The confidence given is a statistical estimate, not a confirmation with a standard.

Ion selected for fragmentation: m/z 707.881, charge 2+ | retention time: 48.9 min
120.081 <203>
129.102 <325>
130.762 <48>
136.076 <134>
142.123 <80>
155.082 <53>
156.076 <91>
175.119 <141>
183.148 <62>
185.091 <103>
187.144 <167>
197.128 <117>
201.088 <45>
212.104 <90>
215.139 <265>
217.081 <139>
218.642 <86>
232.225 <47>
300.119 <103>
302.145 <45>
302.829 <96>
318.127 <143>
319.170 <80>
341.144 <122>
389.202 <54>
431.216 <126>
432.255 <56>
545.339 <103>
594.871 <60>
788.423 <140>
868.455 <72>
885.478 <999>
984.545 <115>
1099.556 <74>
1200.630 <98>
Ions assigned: 175.119 (y1), 187.144 (a2), 197.128 (b2-H2O), 212.104 (PN internal), 215.139 (b2), 217.081 (TD internal), 300.119 (TTD-H2O internal), 302.145 (y3-NH3), 318.127 (TTD internal), 319.170 (y3), 341.144 (PNE internal), 431.216 (b4), 432.255 (y4), 545.339 (y5), 788.423 (y7), 868.455 (y8-NH3), 885.478 (y8), 984.545 (y9), 1200.630 (y11)
Ranking:
1) LTTDVPNELLGSR, confident
Modifications: none | Calculated mass: 1413.7464 Da | Backbone bonds with an ion: 8 of 12 | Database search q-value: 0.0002 | Measured neutral mass: 1413.747 Da

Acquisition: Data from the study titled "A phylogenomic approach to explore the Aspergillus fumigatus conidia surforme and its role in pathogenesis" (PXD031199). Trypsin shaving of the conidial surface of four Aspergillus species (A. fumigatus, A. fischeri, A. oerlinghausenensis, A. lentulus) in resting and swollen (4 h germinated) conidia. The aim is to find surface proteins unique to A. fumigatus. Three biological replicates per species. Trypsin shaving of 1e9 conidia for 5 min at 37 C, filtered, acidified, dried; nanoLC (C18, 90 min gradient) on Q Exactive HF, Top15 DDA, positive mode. Cleaved with trypsin. MS/MS acquired on Q Exactive HF.